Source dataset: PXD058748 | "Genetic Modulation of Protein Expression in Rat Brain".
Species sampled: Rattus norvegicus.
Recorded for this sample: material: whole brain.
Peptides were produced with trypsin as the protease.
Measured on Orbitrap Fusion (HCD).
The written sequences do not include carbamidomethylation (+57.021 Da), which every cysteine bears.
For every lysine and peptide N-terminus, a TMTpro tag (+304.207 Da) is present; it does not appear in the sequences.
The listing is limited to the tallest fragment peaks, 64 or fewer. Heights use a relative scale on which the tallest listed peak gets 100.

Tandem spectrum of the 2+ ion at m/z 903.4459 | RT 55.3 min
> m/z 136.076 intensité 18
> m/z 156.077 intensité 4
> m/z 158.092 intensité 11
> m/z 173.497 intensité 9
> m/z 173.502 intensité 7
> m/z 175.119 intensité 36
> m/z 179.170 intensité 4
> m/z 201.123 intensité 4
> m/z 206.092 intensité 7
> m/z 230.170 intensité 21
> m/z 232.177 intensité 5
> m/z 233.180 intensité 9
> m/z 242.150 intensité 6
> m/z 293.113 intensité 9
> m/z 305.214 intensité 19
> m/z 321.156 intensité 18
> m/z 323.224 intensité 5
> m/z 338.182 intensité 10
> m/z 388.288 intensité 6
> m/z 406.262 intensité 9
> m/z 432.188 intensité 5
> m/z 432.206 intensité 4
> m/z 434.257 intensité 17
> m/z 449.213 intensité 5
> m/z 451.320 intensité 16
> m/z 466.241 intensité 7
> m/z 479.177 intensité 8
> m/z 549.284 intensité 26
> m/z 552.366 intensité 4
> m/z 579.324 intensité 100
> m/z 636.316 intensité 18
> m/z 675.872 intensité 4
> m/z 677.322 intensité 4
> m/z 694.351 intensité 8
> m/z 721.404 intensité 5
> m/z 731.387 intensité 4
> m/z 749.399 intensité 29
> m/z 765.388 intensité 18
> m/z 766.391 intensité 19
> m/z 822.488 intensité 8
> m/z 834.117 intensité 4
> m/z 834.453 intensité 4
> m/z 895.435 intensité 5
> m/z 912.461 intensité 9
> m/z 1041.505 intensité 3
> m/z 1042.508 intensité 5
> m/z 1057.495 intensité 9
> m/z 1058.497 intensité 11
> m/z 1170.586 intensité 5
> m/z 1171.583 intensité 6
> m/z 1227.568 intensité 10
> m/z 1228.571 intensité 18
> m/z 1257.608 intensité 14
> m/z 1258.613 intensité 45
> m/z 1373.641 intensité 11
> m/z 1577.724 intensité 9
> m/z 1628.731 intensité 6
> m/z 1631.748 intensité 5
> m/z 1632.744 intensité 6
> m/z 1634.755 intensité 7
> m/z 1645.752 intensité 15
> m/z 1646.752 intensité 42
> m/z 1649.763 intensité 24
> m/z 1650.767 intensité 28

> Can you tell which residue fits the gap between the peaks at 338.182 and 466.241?
The spacing comes out at 128.059. That corresponds to glutamine (Q), residue mass 128.059.

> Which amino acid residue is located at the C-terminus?
Arginine [R].

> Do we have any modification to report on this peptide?
No.

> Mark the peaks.
175.12 [y1], 338.18 [y2], 466.24 [y3], 579.32 [y4], 694.35 [y5], 765.39 [y6], 1057.50 [y8], 1170.59 [y9], 1257.61 [y10], 434.26 [b1], 549.28 [b2], 636.32 [b3], 749.40 [b4], 912.46 [b5], 1041.51 [b6], 1227.57 [b8], 158.09 [y1-NH3], 321.16 [y2-NH3], 449.21 [y3-NH3], 677.32 [y5-NH3], 731.39 [b4-H2O], 406.26 [a1], 721.40 [a4], 201.12 [int. SI], 242.15 [int. LQ], 293.11 [int. YE], 479.18 [int. YEAD], 136.08 [imm(Y)], 305.21 [whole tag], 1058.50 [y8 isotope], 1171.58 [y9 isotope]

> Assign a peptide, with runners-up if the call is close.
EDSIYEADLQYR 99%